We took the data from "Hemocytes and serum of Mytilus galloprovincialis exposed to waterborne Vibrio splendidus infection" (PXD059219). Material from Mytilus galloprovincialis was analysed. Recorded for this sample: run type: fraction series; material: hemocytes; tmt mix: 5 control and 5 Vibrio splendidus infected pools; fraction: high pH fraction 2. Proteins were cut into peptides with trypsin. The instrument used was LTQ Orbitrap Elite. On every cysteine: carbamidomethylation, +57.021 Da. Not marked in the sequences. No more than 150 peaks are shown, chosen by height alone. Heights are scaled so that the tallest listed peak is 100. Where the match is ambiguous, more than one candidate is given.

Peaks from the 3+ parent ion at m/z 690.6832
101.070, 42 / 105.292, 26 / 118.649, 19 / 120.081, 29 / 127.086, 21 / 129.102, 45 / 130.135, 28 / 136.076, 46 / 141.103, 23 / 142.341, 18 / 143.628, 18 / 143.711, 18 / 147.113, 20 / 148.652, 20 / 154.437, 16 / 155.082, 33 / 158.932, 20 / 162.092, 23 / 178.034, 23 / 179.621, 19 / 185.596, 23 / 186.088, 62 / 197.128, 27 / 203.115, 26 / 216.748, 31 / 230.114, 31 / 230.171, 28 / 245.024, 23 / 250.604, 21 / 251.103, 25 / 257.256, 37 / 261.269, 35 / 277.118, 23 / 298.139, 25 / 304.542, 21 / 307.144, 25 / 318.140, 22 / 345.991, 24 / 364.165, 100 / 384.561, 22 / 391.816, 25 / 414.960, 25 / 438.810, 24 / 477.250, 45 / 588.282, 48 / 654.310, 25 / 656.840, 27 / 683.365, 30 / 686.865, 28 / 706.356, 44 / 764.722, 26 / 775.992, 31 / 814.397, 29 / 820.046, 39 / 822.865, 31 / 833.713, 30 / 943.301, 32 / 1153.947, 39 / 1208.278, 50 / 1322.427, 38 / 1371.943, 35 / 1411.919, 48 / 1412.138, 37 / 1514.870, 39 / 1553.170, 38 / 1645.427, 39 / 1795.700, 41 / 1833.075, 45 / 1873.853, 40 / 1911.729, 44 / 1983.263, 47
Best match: GAGQGGLGLAIDGPAETQIGCK
Est. probability: 90%
Mods: only the fixed ones; Elemental formula: C86H144N26O31S; Precursor error: +3.2 ppm; From protein: Calponin-homology (CH) domain-containing protein (MGAL_10B092334B, A0A8B6CEG0); Location: 1513-1534; Observed mass: 2069.028 Da; Residues whose order the peaks leave open: G1-G3, Q4-E16, T17-Q18
Annotated peaks: 101.07 (a2), 129.10 (y1-18), 147.11 (y1), 186.09 (b3), 307.14 (y2), 364.17 (y3), 477.25 (y4), 706.36 (y6)